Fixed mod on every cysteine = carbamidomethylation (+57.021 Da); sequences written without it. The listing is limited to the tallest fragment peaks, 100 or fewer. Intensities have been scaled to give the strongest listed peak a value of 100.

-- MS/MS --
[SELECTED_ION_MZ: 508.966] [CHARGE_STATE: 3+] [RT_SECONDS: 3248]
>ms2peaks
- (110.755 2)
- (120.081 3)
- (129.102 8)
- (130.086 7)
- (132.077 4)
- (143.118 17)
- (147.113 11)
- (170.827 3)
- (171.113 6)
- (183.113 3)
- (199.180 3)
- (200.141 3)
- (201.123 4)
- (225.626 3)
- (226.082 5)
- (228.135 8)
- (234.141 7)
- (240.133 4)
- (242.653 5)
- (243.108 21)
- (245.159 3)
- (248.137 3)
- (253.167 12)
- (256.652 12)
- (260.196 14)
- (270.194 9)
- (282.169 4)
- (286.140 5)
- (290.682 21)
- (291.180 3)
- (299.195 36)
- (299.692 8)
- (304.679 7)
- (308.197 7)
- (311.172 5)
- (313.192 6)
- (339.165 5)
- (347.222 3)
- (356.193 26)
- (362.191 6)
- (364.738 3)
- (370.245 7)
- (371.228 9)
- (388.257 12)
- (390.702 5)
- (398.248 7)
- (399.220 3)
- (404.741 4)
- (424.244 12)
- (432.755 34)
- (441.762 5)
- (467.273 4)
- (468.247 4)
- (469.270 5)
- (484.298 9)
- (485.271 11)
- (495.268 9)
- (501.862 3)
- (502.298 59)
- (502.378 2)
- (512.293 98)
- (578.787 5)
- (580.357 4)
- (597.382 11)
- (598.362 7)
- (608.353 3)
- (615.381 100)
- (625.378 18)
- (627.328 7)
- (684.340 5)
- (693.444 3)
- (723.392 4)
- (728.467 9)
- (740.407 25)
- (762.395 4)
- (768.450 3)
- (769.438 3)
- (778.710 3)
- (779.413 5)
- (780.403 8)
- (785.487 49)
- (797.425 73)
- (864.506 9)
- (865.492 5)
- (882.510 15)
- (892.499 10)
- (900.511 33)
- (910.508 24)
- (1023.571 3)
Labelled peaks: 129.102 [y1-H2O] | 130.086 [y1-NH3] | 143.118 [internal GL-CO] | 147.113 [y1] | 171.113 [internal GL] | 200.141 [internal NL-CO] | 228.135 [internal NL] | 243.108 [internal QN] | 248.137 [b4-NH3^2] | 253.167 [b2-NH3] | 256.652 [b4^2] | 260.196 [y2] | 270.194 [b2] | 286.140 [internal LDG] | 304.679 [b5-NH3^2] | 308.197 [y5^2] | 313.192 [b5^2] | 356.193 [internal QNL] | 362.191 [b6-NH3^2] | 364.738 [y6^2] | 370.245 [y3-H2O] | 371.228 [y3-NH3] | 388.257 [y3] | 390.702 [b7-NH3^2] | 398.248 [b3] | 399.220 [b7^2] | 441.762 [y8-H2O^2] | 484.298 [a4] | 485.271 [y4-NH3] | 495.268 [b4-NH3] | 502.298 [y4] | 512.293 [b4] | 597.382 [a5] | 598.362 [y5-NH3] | 608.353 [b5-NH3] | 615.381 [y5] | 625.378 [b5] | 728.467 [y6] | 740.407 [b6] | 768.450 [y7-NH3] | 779.413 [b7-H2O] | 780.403 [b7-NH3] | 785.487 [y7] | 797.425 [b7] | 882.510 [y8-H2O] | 892.499 [b8-H2O] | 900.511 [y8] | 910.508 [b8]
Interpretation: LRQNLDGLLNQLK (confidence 99%)
Modifications: none; Formula: C66H117N21O20; Intensity explained: 76%; Bonds covered: 11 of 12; Protein: Cytoplasmic dynein 1 heavy chain 1 (Dync1h1, Q9JHU4); Position in protein: 1357-1369; Protein's organism: Mus musculus

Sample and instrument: The study covers Homo sapiens and Mus musculus. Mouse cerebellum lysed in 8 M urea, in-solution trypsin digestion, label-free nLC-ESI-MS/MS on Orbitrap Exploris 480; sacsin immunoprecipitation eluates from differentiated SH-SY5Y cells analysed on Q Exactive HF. Conditions of this sample: strain: C57BL/6; material: cerebellum; genotype: Sacs knockout; extract: whole tissue lysate (8 M urea); method: Orbitrap Exploris 480. Proteolysis: trypsin. The spectra were recorded with HCD fragmentation.